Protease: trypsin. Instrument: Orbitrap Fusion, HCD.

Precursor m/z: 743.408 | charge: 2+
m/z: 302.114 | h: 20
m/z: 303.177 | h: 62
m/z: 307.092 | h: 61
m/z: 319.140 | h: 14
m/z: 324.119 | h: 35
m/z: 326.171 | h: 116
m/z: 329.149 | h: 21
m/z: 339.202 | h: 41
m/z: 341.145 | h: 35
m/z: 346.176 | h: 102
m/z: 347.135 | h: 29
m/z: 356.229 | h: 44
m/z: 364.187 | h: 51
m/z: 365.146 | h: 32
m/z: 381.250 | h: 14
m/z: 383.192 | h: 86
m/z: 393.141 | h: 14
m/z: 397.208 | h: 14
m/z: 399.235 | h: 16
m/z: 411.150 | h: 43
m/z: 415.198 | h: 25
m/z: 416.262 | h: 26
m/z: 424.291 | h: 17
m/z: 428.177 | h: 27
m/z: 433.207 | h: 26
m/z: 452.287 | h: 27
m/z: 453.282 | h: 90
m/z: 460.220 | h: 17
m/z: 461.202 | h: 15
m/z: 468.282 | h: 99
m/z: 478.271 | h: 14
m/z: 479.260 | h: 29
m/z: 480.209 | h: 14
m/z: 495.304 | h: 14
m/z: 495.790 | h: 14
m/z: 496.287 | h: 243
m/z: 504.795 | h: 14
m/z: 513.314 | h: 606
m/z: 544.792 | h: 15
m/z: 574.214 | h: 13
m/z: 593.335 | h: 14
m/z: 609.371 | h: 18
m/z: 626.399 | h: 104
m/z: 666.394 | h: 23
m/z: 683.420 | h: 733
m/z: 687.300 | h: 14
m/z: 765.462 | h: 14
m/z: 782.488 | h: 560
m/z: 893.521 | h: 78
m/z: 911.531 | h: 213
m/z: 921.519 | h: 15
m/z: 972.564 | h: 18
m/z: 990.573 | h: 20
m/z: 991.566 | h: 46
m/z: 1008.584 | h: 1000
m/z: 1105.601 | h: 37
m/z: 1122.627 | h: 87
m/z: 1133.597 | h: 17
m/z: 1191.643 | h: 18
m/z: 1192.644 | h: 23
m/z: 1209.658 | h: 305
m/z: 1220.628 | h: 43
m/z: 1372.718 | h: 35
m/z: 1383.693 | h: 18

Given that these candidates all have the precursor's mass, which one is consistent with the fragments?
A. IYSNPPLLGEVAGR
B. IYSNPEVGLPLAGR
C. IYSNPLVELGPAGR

Pick B, IYSNPEVGLPLAGR. The b and y ions that match come to 8 for A, 13 for B and 8 for C.

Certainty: 99%
Identified fragments:
303.177 → y3+
326.171 → PEV internal
339.202 → PLAG internal
341.145 → NPE internal
346.176 → b3-H2O+
347.135 → YSN-H2O internal
364.187 → b3+
365.146 → YSN internal
381.250 → GLPL internal
383.192 → PEVG internal
399.235 → y4-NH3+
416.262 → y4+
428.177 → SNPE internal
460.220 → b4-H2O+
461.202 → b4-NH3+
495.790 → y10-H2O++
496.287 → y5-NH3+
504.795 → y10++
513.314 → y5+
609.371 → y6-NH3+
626.399 → y6+
666.394 → y7-NH3+
683.420 → y7+
687.300 → b6-NH3+
765.462 → y8-NH3+
782.488 → y8+
893.521 → y9-H2O+
911.531 → y9+
990.573 → y10-H2O+
991.566 → y10-NH3+
1008.584 → y10+
1105.601 → y11-NH3+
1122.627 → y11+
1191.643 → y12-H2O+
1192.644 → y12-H2O+ iso1
1209.658 → y12+
1372.718 → y13+